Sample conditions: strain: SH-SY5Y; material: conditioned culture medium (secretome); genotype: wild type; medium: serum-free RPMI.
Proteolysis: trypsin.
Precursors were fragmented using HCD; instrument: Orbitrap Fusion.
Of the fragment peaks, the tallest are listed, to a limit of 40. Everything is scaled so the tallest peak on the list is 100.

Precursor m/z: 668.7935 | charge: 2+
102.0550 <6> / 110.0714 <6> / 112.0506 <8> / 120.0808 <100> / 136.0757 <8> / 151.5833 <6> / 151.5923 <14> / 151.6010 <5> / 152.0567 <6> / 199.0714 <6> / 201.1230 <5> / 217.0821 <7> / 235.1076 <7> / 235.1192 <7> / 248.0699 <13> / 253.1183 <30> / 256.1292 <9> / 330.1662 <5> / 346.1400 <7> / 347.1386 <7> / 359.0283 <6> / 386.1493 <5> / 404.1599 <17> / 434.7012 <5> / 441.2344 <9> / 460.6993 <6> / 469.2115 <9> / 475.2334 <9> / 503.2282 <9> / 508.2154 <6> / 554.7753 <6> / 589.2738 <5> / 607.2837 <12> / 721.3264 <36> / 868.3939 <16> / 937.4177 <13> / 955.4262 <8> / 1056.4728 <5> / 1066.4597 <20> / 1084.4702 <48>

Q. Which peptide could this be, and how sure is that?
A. HPDASVNFSEFS
Confidence in the match: 0.99

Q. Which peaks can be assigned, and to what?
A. imm E = 102.0550, imm H = 110.0714, imm F = 120.0808, int. SE-18 = 199.0714, int. SE = 217.0821, y2-18 = 235.1076, b2 = 235.1192, y2 = 253.1183, b8(2+) = 434.7012, b9-18(2+) = 469.2115, b5 = 508.2154, b6-18 = 589.2738, b6 = 607.2837, b7 = 721.3264, b8 = 868.3939, b9-18 = 937.4177, b9 = 955.4262, a10 = 1056.4728, b10-18 = 1066.4597, b10 = 1084.4702